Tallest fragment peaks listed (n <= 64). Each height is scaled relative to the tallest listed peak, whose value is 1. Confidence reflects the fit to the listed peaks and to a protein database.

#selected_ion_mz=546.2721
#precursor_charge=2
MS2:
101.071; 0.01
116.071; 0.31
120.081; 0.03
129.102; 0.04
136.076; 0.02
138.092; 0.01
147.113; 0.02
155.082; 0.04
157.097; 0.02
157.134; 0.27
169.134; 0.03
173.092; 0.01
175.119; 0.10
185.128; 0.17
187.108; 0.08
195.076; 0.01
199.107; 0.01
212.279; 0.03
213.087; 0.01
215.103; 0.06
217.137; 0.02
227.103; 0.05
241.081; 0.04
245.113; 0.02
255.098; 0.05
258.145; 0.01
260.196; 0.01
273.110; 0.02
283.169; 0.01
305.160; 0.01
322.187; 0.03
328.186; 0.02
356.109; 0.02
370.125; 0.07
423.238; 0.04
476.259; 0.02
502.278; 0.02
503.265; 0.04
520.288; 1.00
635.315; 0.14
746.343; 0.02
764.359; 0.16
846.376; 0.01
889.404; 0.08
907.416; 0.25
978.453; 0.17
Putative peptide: LAE(me)EDPTFR
Confidence in the match: 90%
Calculated monoisotopic mass: 1090.5295 Da | Error: +0.1 ppm | Bonds covered: 8 of 8 | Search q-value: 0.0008 | Neutral mass: 1090.530 Da | Order not fixed by the main ion series: none
Matched peaks:
immonium F 120.081
a(2) 157.134
y(1) 175.119
b(2) 185.128
internal AE(me)-CO 187.108
internal PT 199.107
internal DP 213.087
internal AE(me) 215.103
internal E(me)E-CO 245.113
internal E(me)E-H2O 255.098
internal E(me)E 273.110
y(2)-NH3 305.160
y(2) 322.187
b(3) 328.186
y(3) 423.238
y(4)-H2O 502.278
y(4)-NH3 503.265
y(4) 520.288
y(5) 635.315
y(6)-H2O 746.343
y(6) 764.359
y(7)-H2O 889.404
y(7) 907.416
y(8) 978.453

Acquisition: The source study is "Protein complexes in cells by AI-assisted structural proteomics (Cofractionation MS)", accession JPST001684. The sample was sourced from Bacillus subtilis subsp. subtilis str. 168. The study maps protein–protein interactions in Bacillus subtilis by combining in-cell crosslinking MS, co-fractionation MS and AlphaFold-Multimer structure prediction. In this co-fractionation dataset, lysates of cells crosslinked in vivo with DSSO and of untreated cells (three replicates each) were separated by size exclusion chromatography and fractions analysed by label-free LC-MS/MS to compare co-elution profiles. Proteins were cut into peptides with trypsin. The measurements were made on Q Exactive.